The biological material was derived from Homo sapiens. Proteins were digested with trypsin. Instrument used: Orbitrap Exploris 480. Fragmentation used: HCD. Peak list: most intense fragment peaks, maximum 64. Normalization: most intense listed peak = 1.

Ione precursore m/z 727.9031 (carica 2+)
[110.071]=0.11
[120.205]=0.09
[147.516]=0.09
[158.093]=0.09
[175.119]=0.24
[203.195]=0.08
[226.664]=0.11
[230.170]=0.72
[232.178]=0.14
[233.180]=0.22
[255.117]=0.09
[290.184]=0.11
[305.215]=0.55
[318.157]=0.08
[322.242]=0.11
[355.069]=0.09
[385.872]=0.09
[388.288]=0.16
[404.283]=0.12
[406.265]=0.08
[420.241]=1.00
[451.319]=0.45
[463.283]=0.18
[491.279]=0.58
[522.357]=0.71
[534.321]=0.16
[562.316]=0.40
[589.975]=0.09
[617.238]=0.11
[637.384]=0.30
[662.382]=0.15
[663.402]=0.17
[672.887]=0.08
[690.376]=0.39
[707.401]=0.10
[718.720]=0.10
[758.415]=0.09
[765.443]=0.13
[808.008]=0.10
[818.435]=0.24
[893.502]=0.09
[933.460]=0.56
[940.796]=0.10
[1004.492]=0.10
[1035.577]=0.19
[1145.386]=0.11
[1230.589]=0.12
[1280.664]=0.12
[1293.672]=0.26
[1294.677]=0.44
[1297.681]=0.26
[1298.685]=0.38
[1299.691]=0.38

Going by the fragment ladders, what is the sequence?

Precursor: m/z 727.9031; charge: 2+; neutral mass: 1453.792 Da.

y fragments, read from the C-terminus, starting with one water and one proton (19.018):
y1 451.319: +432.301 = K(+304.21)
y2 522.357: +71.038 = A
y3 637.384: +115.027 = D
y4 765.443: +128.059 = Q
y5 893.502: +128.059 = Q
y7 1035.577: +142.075 = tentatively A + A
Final y -> MH+: 419.22 = D with the terminal +304.21

The b series goes from the N-terminus, and its starting value is a proton (1.007):
b1 420.241: +419.234 = D with the terminal +304.21
b2 491.279: +71.038 = A
b3 562.316: +71.037 = A
b4 690.376: +128.060 = Q
b5 818.435: +128.059 = Q
b6 933.460: +115.025 = D
b7 1004.492: +71.032 = A
From the last b ion to the whole peptide (MH+, less water): 432.30 = K(+304.21)

This spectrum was matched to [TMTpro]-DAAQQDAK[TMTpro], which has a computed mass of 1453.802 Da.

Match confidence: confident, 99%
Fragment annotation: {"451.319": "y1", "522.357": "y2", "637.384": "y3", "765.443": "y4", "893.502": "y5", "1035.577": "y7", "420.241": "b1", "491.279": "b2", "562.316": "b3", "690.376": "b4", "818.435": "b5", "933.460": "b6", "1004.492": "b7", "463.283": "a2", "534.321": "a3", "662.382": "a4", "305.215": "intact tag"}